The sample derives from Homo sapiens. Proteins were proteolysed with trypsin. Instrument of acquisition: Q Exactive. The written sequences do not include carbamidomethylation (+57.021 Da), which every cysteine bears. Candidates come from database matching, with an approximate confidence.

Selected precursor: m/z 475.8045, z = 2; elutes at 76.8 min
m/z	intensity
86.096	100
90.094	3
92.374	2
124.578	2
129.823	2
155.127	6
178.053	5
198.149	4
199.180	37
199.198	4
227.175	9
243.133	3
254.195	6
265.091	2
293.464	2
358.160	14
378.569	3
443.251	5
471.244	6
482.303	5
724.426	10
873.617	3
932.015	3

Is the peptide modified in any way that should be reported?
Yes, it is modified: a heavy SILAC label on K8.

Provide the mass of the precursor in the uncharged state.
The calculation (m/z − 1.00728) × 2 returns 949.594 Da.

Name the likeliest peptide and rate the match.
{"LLLEDLVK(+8)": 0.95}

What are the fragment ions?
155.13 -> y1 | 254.20 -> y2 | 482.30 -> y4 | 724.43 -> y6 | 227.18 -> b2 | 199.18 -> a2 | 243.13 -> int. LE | 358.16 -> int. LED | 471.24 -> int. LLED | 86.10 -> immonium L/I

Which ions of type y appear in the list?
y1, y2, y4 and y6.

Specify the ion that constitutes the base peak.
It is immonium L/I at m/z 86.096: the immonium ion of leucine or isoleucine.

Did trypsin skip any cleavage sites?
Count: 0.